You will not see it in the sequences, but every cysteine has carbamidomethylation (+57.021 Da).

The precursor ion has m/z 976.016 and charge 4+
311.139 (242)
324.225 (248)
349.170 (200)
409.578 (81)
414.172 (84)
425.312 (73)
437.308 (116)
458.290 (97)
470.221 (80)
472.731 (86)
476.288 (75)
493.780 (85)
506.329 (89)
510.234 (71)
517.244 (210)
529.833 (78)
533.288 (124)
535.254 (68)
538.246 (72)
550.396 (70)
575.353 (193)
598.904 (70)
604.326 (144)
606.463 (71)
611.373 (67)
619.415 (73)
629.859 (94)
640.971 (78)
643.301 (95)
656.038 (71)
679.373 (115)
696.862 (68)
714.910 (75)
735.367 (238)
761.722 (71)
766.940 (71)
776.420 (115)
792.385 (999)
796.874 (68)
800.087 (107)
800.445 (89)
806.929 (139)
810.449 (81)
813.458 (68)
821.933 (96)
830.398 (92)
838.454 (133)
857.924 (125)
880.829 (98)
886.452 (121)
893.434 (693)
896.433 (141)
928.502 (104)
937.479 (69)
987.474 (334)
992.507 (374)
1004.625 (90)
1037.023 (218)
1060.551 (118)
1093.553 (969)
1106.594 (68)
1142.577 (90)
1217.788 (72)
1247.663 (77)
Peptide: YFSFPGELLMRMLQM[Oxidation]LVLPLIISSLVTGMAALDSK
Certainty: 0.30
Could also be: YFSFPGELLM[Oxidation]RMLQMLVLPLIISSLVTGMAALDSK (confidence 0.30); YFSFPGELLMRM[Oxidation]LQMLVLPLIISSLVTGMAALDSK (confidence 0.25)
The doubt is over which residue is modified.
Protein match: Excitatory amino acid transporter 1 (Slc1a3, P24942) | Species: Rattus norvegicus | Observed mass: 3900.035 Da
Peak assignments (first sequence):
ion	m/z
y3	349.170
y5	533.288
y6	604.326
y7	735.367
y8	792.385
y9	893.434
y10	992.507
y14++	696.862
b2	311.139
b16++	987.474
b17++	1037.023
b18++	1093.553
internal LPL	324.225
internal LPLI	437.308
internal PLIISS	611.373

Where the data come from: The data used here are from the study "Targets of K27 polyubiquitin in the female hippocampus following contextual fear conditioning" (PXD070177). The material is from Rattus norvegicus. Experimental condition: strain: Sprague-Dawley; material: dorsal hippocampus CA1; extract: K27 polyubiquitin immunoprecipitation; sex: female. enzyme=trypsin. Measured on Bruker Daltonics timsTOF series.